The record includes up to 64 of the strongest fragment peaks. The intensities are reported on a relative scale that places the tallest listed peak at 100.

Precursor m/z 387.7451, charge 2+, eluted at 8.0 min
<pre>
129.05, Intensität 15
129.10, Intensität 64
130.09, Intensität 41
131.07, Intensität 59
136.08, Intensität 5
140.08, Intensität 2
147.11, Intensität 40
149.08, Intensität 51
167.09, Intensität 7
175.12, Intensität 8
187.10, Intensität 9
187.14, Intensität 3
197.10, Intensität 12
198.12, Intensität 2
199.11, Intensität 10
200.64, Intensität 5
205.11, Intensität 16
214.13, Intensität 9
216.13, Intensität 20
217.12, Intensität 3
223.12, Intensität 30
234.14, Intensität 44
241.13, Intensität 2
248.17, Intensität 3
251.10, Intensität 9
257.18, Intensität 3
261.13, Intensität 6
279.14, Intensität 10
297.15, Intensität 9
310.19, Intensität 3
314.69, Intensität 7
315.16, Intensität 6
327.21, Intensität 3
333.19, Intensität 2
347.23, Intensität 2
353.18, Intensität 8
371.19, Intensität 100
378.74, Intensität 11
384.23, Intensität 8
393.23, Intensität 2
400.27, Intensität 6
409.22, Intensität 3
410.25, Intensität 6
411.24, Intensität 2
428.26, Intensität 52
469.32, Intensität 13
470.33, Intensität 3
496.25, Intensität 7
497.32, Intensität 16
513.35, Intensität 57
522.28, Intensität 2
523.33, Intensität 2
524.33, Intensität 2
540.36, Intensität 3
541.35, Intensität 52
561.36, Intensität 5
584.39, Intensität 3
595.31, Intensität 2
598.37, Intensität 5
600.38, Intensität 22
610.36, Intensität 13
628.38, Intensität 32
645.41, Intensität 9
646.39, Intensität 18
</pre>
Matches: {"LRGTISK": 0.90}
Modified residues: none | Elemental formula: C33H63N11O10 | Share of listed intensity explained: 49% | Backbone bonds with an ion: 4 of 6 | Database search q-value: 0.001 | Organism: Mus musculus | Observed mass: 773.476 Da
Matched peaks: y1-18 = 129.10, y1-17 = 130.09, y1 = 147.11, y2-18 = 216.13, y2-17 = 217.12, y2 = 234.14, b3-17 = 310.19, b6(2+) = 314.69, b3 = 327.21, y3 = 347.23, p-18(2+) = 378.74, a4 = 400.27, b4-18 = 410.25, b4-17 = 411.24, b4 = 428.26, a5 = 513.35, b5-18 = 523.33, b5 = 541.35, a6 = 600.38, b6-18 = 610.36, b6 = 628.38

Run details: The sample originates from Mus musculus. Experimental condition: material: testis lysate; time: 17-18 days postpartum; treatment: anti-DICER immunoprecipitation; extract: immunoprecipitate, on-bead trypsin digest. Digestion protease: trypsin. Note that the data were acquired on Q Exactive HF-X with HCD fragmentation.